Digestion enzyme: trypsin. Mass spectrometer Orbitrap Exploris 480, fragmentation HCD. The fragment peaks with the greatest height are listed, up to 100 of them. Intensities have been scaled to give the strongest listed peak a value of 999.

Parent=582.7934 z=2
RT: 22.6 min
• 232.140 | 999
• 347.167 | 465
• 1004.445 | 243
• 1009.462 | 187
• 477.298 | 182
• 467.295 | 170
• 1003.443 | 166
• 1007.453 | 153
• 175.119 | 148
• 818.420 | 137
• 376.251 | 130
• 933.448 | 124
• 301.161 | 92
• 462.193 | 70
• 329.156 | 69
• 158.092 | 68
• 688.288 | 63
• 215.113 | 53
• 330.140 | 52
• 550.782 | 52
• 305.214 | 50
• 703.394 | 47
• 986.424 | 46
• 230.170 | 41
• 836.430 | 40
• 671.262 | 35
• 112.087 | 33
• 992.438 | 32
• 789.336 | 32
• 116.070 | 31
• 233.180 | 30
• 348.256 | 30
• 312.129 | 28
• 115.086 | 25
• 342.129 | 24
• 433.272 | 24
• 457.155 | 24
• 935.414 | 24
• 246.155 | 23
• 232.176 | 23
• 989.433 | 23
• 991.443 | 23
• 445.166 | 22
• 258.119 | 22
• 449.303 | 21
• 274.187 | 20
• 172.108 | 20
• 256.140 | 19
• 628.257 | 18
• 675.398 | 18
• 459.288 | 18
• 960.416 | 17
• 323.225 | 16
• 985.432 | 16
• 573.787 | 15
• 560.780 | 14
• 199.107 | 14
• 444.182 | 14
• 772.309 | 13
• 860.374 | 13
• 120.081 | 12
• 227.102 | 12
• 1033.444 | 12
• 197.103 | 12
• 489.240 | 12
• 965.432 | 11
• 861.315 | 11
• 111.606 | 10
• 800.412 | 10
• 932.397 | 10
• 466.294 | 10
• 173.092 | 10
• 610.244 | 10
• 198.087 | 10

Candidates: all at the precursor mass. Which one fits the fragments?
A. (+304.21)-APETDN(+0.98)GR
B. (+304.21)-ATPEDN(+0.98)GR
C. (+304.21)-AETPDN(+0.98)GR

The peptide is (+304.21)-ATPEDN(+0.98)GR (B). Count of matched b and y ions: 9 for A, 11 for B and 9 for C.

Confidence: 99%
Ions assigned: y1 = 175.119, y2 = 232.140, y3 = 347.167, y4 = 462.193, y6 = 688.288, y7 = 789.336, b1 = 376.251, b2 = 477.298, b4 = 703.394, b5 = 818.420, b6 = 933.448, y1-NH3 = 158.092, y2-NH3 = 215.113, y3-H2O = 329.156, y3-NH3 = 330.140, y4-H2O = 444.182, y4-NH3 = 445.166, y6-NH3 = 671.262, y7-NH3 = 772.309, b2-H2O = 459.288, b5-H2O = 800.412, a1 = 348.256, a2 = 449.303, a4 = 675.398, p-H2O²⁺ = 573.787, internal-TP = 199.107, internal-PE = 227.102, internal-PED = 342.129, internal-PEDN(+0.98) = 457.155, immonium R-NH3 = 112.087, tag ion = 305.214